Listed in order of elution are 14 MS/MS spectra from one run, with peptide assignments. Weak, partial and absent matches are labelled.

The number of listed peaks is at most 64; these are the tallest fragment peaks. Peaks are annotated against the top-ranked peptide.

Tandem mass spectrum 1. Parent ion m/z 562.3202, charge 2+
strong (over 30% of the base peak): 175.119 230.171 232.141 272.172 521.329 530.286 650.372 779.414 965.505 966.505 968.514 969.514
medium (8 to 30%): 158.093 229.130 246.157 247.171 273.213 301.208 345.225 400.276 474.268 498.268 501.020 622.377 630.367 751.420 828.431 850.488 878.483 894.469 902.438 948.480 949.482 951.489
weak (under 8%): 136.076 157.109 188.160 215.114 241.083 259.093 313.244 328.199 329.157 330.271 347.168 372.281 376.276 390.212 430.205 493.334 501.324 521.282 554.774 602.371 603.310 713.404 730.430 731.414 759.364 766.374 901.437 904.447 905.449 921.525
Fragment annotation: 175.12: y1 +R | 246.16: y2 +A | 345.23: y3 +V | 474.27: y4 +E | 603.31: y5 +E | 766.37: y6 +Y | 521.33: b2 +K(tmt)Y | 650.37: b3 +E | 779.41: b4 +E | 390.21: b4²⁺ | 878.48: b5 +V | 157.11: y1-H2O | 158.09: y1-NH3 | 229.13: y2-NH3 | 328.20: y3-NH3 | 330.27: a1 | 493.33: a2 | 622.38: a3 | 751.42: a4 | 850.49: a5 | 136.08: imm(Y) | 230.17: intact tag
Rank 1: K(tmt)YEEVAR
Confidence: 0.75
Close rivals: (tmt)-KYEEVAR - 0.15
Localization is not certain.
Measured neutral mass: 1122.626 Da

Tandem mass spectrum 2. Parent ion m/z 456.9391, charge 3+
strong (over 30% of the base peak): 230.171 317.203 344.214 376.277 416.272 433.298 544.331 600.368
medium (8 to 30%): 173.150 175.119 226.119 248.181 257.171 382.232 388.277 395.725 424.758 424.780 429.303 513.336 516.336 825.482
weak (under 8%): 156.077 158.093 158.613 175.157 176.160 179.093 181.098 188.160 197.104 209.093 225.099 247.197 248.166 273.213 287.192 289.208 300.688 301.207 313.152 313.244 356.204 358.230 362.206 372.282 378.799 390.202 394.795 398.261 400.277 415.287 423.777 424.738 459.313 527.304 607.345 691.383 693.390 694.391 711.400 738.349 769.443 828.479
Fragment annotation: 376.28: y1 +K(tmt) | 513.34: y2 +H | 257.17: y2²⁺ | 600.37: y3 +S | 300.69: y3²⁺ | 825.48: y5 +PQ | 317.20: b1 +(tmt)-S | 416.27: b2 +V | 544.33: b3 +Q | 769.44: b5 +PQ | 711.40: y4-NH3 | 356.20: y4-NH3²⁺ | 398.26: b2-H2O | 527.30: b3-NH3 | 289.21: a1 | 388.28: a2 | 516.34: a3 | 197.10: int(SH-CO) | 225.10: int(SH) | 226.12: int(QP) | 313.15: int(PQS) | 230.17: intact tag
Rank 1: (tmt)-SVQPQSHK(tmt)
Confidence: 0.99
Cleavages seen: 6 of 7
Measured neutral mass: 1367.795 Da
Order not shown by the fragments: P4-Q5

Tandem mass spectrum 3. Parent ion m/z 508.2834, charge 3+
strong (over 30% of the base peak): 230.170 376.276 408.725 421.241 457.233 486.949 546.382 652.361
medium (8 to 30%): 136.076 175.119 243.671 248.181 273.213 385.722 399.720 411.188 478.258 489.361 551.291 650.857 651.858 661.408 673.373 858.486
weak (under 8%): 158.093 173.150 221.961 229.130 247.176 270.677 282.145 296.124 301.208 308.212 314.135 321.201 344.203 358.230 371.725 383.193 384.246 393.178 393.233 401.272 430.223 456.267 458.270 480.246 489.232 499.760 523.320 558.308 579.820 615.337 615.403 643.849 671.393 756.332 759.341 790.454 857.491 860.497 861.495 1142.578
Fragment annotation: 376.28: y1 +K(tmt) | 489.36: y2 +L | 546.38: y3 +G | 661.41: y4 +N(deam) | 790.45: y5 +E | 301.21: b1 +(tmt)-A | 489.23: b6²⁺ | 384.25: b2-CH4SO | 273.21: a1 | 486.95: prec-CH4SO³⁺ | 230.17: intact tag
Rank 1: (tmt)-AM(ox)REEN(deam)GLK(tmt)
Confidence: 0.99
Cleavages seen: 6 of 8
Measured neutral mass: 1521.828 Da
Order not shown by the fragments: M2-E4

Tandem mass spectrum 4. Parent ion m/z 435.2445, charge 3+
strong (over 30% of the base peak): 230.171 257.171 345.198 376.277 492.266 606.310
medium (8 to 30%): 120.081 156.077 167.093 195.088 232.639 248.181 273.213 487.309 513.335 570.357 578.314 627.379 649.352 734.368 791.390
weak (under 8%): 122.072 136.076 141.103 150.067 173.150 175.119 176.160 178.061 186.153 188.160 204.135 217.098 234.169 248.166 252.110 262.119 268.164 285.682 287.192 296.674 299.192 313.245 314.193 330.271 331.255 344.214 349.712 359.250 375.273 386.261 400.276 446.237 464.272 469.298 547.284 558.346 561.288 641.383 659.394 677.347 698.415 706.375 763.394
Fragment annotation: 376.28: y1 +K(tmt) | 513.34: y2 +H | 257.17: y2²⁺ | 570.36: y3 +G | 285.68: y3²⁺ | 627.38: y4 +G | 314.19: y4²⁺ | 698.42: y5 +A | 349.71: y5²⁺ | 345.20: b1 +(tmt)-N(deam) | 492.27: b2 +F | 606.31: b3 +N | 677.35: b4 +A | 734.37: b5 +G | 791.39: b6 +G | 359.25: y1-NH3 | 464.27: a2 | 578.31: a3 | 649.35: a4 | 706.38: a5 | 763.39: a6 | 167.09: int(GH-CO) | 195.09: int(GH) | 252.11: int(GGH) | 262.12: int(FN) | 120.08: imm(F) | 230.17: intact tag
Rank 1: (tmt)-N(deam)FNAGGHK(tmt)
Confidence: 0.99
Cleavages seen: 7 of 7
Measured neutral mass: 1302.712 Da
Order not shown by the fragments: none

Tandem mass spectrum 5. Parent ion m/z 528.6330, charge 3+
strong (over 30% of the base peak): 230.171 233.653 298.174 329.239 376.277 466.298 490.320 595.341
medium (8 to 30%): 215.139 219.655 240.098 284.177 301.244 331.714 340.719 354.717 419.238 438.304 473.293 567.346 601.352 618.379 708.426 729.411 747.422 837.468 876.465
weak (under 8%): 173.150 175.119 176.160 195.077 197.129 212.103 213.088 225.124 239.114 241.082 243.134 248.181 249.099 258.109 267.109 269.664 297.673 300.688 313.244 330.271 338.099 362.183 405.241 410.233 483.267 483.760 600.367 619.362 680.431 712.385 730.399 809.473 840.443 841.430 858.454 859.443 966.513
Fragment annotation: 376.28: y1 +K(tmt) | 490.32: y2 +N | 618.38: y3 +Q | 747.42: y4 +Q(deam) | 876.47: y5 +E | 329.24: b1 +(tmt)-V | 466.30: b2 +H | 233.65: b2²⁺ | 595.34: b3 +E | 298.17: b3²⁺ | 708.43: b4 +L | 354.72: b4²⁺ | 837.47: b5 +E | 419.24: b5²⁺ | 966.51: b6 +Q(deam) | 483.76: b6²⁺ | 473.29: y2-NH3 | 600.37: y3-H2O | 601.35: y3-NH3 | 729.41: y4-H2O | 730.40: y4-NH3 | 858.45: y5-H2O | 859.44: y5-NH3 | 410.23: b5-H2O²⁺ | 301.24: a1 | 438.30: a2 | 567.35: a3 | 680.43: a4 | 809.47: a5 | 215.14: int(EL-CO) | 225.12: int(EL-H2O) | 239.11: int(HE-CO) | 243.13: int(EL) | 249.10: int(HE-H2O) | 258.11: int(Q(deam)Q) | 267.11: int(HE) | 230.17: intact tag
Rank 1: (tmt)-VHELEQ(deam)QNK(tmt)
Confidence: 0.99
Cleavages seen: 8 of 8
Measured neutral mass: 1582.877 Da
Order not shown by the fragments: none

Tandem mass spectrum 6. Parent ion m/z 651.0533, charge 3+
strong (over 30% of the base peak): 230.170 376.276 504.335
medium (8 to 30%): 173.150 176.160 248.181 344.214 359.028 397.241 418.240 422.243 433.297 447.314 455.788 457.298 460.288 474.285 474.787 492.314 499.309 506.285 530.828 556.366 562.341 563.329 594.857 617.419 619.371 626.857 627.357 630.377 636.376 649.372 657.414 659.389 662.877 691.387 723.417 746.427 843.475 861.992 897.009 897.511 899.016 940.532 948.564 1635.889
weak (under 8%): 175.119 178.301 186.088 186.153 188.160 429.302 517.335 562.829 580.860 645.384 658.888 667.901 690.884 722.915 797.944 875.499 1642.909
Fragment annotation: 376.28: y1 +K(tmt) | 433.30: y2 +G | 562.34: y3 +Q(deam) | 649.37: y4 +S | 746.43: y5 +P | 843.48: y6 +P | 422.24: y6²⁺ | 940.53: y7 +P | 344.21: b1 +(tmt)-N | 457.30: b2 +I | 556.37: b3 +V | 657.41: b4 +T | 455.79: b6²⁺ +PR | 594.86: b9-NH3²⁺ | 429.30: a2 | 230.17: intact tag
Rank 1: (tmt)-NIVTPRTPPPSQ(deam)GK(tmt)
Confidence: 0.99
Cleavages seen: 12 of 13
Measured neutral mass: 1950.138 Da
Order not shown by the fragments: P5-R6

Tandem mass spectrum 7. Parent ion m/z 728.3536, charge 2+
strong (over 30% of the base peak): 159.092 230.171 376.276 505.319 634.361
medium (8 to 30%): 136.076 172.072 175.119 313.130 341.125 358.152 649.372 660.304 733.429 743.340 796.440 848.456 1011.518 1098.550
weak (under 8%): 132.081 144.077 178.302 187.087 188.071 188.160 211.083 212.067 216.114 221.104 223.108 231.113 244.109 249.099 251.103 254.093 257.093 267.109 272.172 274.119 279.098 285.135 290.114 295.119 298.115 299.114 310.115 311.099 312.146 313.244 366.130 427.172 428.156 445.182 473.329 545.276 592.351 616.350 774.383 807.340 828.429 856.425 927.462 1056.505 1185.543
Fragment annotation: 376.28: y1 +K(tmt) | 505.32: y2 +E | 634.36: y3 +E | 733.43: y4 +V | 848.46: y5 +D | 1011.52: y6 +Y | 1098.55: y7 +S | 172.07: b2 +NG | 358.15: b3 +W | 445.18: b4 +S | 616.35: y3-H2O | 341.13: b3-NH3 | 427.17: b4-H2O | 428.16: b4-NH3 | 144.08: a2 | 216.11: int(GW-CO) | 223.11: int(SY-CO) | 244.11: int(GW) | 251.10: int(SY) | 274.12: int(WS) | 279.10: int(YD) | 366.13: int(SYD) | 136.08: imm(Y) | 159.09: imm(W) | 230.17: intact tag
Rank 1: NGWSYDVEEK(tmt)
Confidence: 0.99
Cleavages seen: 8 of 9
Measured neutral mass: 1454.693 Da
Order not shown by the fragments: N1-G2

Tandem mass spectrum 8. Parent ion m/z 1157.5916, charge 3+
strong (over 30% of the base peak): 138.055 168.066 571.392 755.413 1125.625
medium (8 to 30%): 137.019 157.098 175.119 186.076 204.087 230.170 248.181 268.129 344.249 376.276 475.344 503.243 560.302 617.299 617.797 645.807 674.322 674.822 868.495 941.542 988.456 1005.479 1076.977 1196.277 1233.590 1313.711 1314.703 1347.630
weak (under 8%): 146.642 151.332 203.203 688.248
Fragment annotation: 175.12: y1 +R | 571.39: y5 | 941.54: y9 | 1125.63: y11 +PS | 1313.71: y13 +ST | 1005.48: b7 | 503.24: b7²⁺ | 1233.59: b9 +IN(deam) | 617.30: b9²⁺ | 645.81: b10²⁺ +G | 1347.63: b11 +G | 674.32: b11²⁺ | 988.46: b7-NH3 | 230.17: intact tag | 674.82: b11²⁺ isotope | 1314.70: y13 isotope
Rank 1: (tmt)-RDTSSNDIN(deam)GGVEPTPSTVSTPSPSADLLGLR
Confidence: 0.90
Cleavages seen: 9 of 31
Measured neutral mass: 3469.753 Da
Order not shown by the fragments: R1-D7, I8-N9, V12-V19, S20-T21, P22-S23, P24-D27, L28-L31

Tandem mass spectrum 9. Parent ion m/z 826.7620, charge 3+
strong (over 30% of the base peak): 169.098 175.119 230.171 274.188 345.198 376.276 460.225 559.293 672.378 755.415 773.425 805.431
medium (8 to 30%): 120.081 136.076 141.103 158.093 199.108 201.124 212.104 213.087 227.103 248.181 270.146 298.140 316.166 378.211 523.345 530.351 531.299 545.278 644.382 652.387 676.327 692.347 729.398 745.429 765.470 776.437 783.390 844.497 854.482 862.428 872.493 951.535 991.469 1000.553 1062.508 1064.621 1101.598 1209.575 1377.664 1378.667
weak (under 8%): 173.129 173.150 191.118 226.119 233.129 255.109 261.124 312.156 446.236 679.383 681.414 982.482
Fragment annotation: 175.12: y1 +R | 274.19: y2 +V | 446.24: y4 +GD | 676.33: y6 +TE | 862.43: y8 +SV | 991.47: y9 +E | 1062.51: y10 +A | 1209.58: y11 +F | 1377.66: y13 +PA | 345.20: b1 +(tmt)-N(deam) | 460.23: b2 +D | 559.29: b3 +V | 672.38: b4 +I | 773.43: b5 +T | 872.49: b6 +V | 1000.55: b7 +Q | 1101.60: b8 +T | 158.09: y1-NH3 | 755.42: b5-H2O | 854.48: b6-H2O | 531.30: a3 | 644.38: a4 | 745.43: a5 | 844.50: a6 | 141.10: int(PA-CO) | 169.10: int(PA) | 173.13: int(TV-CO) | 199.11: int(TP) | 201.12: int(TV) | 270.15: int(TPA) | 316.17: int(PAF) | 120.08: imm(F) | 230.17: intact tag
Rank 1: (tmt)-N(deam)DVITVQTPAFAESVTEGDVR
Confidence: 0.99
Cleavages seen: 16 of 20
Measured neutral mass: 2477.264 Da
Order not shown by the fragments: P9-A10, S14-V15, T16-E17, G18-D19

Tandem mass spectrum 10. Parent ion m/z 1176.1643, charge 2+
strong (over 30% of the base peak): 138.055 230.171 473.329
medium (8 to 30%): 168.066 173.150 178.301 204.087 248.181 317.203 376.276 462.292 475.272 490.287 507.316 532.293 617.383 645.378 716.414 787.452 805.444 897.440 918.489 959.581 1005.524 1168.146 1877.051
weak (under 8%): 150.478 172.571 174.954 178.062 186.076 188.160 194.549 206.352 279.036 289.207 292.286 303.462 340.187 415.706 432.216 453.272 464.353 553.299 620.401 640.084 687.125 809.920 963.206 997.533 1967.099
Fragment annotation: 376.28: y1 +K(tmt) | 507.32: y2 +M | 620.40: y3 +I | 959.58: y6 +PEL | 317.20: b1 +(tmt)-S | 475.27: b3 +GT | 532.29: b4 +G | 645.38: b5 +I | 716.41: b6 +A | 787.45: b7 +A | 918.49: b8 +M | 1005.52: b9 +S | 490.29: y2-NH3 | 289.21: a1 | 617.38: a5 | 340.19: int(PEL) | 453.27: int(PELI) | 230.17: intact tag
Rank 1: (tmt)-SGTGIAAMSVMRPELIMK(tmt) selected as M+1
Confidence: 0.99
Cleavages seen: 12 of 17
Measured neutral mass: 2350.314 Da (M+1 peak)
Order not shown by the fragments: G2-T3, V10-R12, P13-L15

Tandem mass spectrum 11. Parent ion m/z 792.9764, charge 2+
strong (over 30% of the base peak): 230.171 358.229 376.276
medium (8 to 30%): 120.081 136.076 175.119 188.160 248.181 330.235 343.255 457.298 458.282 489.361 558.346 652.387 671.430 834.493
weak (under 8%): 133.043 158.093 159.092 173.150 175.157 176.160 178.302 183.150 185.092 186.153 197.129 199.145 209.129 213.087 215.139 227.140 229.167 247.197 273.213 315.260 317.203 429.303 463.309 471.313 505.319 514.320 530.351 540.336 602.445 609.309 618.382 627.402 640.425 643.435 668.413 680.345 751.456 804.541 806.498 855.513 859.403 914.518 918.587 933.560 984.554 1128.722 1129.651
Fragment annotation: 376.28: y1 +K(tmt) | 505.32: y2 +E | 652.39: y3 +F | 751.46: y4 +V | 914.52: y5 +Y | 358.23: b1 +(tmt)-Q | 457.30: b2 +V | 558.35: b3 +T | 671.43: b4 +L | 834.49: b5 +Y | 933.56: b6 +V | 540.34: b3-H2O | 330.24: a1 | 429.30: a2 | 530.35: a3 | 643.44: a4 | 806.50: a5 | 197.13: int(TL-H2O) | 215.14: int(TL) | 120.08: imm(F) | 136.08: imm(Y) | 230.17: intact tag
Rank 1: (tmt)-QVTLYVFEK(tmt)
Confidence: 0.99
Cleavages seen: 8 of 8
Measured neutral mass: 1583.938 Da
Order not shown by the fragments: none

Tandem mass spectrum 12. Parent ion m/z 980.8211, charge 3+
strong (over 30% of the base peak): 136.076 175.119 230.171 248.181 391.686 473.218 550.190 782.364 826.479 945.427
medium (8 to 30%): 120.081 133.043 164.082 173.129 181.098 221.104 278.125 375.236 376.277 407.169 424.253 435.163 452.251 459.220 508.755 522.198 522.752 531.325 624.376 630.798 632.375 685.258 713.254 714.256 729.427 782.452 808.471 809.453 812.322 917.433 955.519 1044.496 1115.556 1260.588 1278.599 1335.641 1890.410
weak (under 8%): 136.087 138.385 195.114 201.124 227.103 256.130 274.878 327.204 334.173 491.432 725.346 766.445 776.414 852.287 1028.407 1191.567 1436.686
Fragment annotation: 175.12: y1 +R | 375.24: y3 +SL | 531.33: y5 +GV | 632.38: y6 +T | 729.43: y7 +P | 826.48: y8 +P | 955.52: y9 +E | 1115.56: y10 +C(cam) | 1335.64: y12 +GY | 1436.69: y13 +T | 424.25: b1 +(tmt)-H(cam) | 334.17: b4²⁺ +GGE | 782.36: b5 +D | 391.69: b5²⁺ | 945.43: b6 +Y | 473.22: b6²⁺ | 1044.50: b7 +V | 522.75: b7²⁺ | 1191.57: b8 +F | 1278.60: b9 +S | 808.47: y8-H2O | 809.45: y8-NH3 | 1260.59: b9-H2O | 630.80: b9-H2O²⁺ | 917.43: a6 | 173.13: int(SL-CO) | 195.11: int(PP) | 201.12: int(SL) | 227.10: int(EP) | 256.13: int(PTG) | 452.25: int(PPTGV) | 120.08: imm(F) | 133.04: imm(C(cam)) | 136.08: imm(Y) | 230.17: intact tag
Rank 1: (tmt)-H(cam)GGEDYVFSLLTGYC(cam)EPPTGVSLR
Confidence: 0.70
Close rivals: something else - 0.30
Measured neutral mass: 2939.441 Da

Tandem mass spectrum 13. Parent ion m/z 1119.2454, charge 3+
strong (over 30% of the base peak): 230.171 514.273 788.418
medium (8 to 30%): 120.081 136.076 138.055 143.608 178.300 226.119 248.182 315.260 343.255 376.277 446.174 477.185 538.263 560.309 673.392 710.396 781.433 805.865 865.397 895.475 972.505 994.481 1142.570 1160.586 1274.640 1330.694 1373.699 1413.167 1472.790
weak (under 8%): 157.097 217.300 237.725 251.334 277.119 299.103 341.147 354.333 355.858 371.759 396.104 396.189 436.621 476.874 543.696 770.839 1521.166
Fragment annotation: 514.27: y5 | 710.40: y7 +PV | 781.43: y8 +A | 895.48: y9 +N | 1274.64: y12 +NQH | 1373.70: y13 +V | 1472.79: y14 +V | 343.26: b1 +(tmt)-I | 560.31: b3 +C(cam)G | 673.39: b4 +L | 788.42: b5 +D | 972.51: b7 +PS | 1160.59: b9 +ST | 1330.69: b11 +LG | 1142.57: b9-H2O | 315.26: a1 | 226.12: int(PQ) | 277.12: int(FE) | 446.17: int(C(cam)GLD) | 120.08: imm(F) | 136.08: imm(Y) | 230.17: intact tag
Rank 1: (tmt)-IC(cam)GLDPSSTLGIYFEVVNQHNAPVPQGGR selected as M+1
Confidence: 0.98
Cleavages seen: 14 of 28
Measured neutral mass: 3354.714 Da (M+1 peak)
Order not shown by the fragments: C2-G3, P6-S7, S8-T9, L10-G11, I12-E15, N18-H20, P23-V24, P25-R29

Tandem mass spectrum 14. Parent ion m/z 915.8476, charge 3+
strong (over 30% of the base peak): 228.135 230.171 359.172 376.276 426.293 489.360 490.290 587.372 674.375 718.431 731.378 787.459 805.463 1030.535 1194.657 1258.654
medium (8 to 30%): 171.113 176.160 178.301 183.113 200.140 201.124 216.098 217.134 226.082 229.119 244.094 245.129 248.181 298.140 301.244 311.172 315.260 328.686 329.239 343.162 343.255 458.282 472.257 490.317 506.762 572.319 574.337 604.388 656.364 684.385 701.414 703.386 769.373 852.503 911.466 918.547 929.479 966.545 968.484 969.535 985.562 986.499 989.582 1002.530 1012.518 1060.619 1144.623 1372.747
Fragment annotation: 376.28: y1 +K(tmt) | 489.36: y2 +L | 604.39: y3 +D | 718.43: y4 +N | 805.46: y5 +S | 918.55: y6 +I | 989.58: y7 +A | 1060.62: y8 +A | 343.26: b1 +(tmt)-L | 490.29: b2 +M(ox) | 674.38: b4 +PS | 787.46: b5 +L | 1258.65: b9 | 426.29: b2-CH4SO | 656.36: b4-H2O | 852.50: b6-CH4SO | 966.55: b7-CH4SO | 1194.66: b9-CH4SO | 315.26: a1 | 343.16: int(NLD) | 230.17: intact tag
Rank 1: (tmt)-LM(ox)PSLENLDLSQVAAISNDLK(tmt)
Confidence: 0.99
Cleavages seen: 13 of 20
Measured neutral mass: 2744.521 Da
Order not shown by the fragments: P3-S4, E6-D9, L10-V13

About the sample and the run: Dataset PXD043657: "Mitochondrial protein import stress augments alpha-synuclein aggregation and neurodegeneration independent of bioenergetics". The sample material stems from Mus musculus. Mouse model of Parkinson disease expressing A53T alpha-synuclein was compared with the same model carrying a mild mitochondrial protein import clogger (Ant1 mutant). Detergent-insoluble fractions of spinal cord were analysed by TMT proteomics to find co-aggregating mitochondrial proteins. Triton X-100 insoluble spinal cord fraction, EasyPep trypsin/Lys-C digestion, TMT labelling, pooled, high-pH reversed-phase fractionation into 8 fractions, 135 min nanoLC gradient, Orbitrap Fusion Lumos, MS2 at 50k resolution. Experimental condition: material: spinal cord, Triton X-100 insoluble fraction; extract: 0.5% Triton X-100 insoluble fraction. Peptides were produced with trypsin as the protease. Acquisition instrument: Orbitrap Fusion Lumos.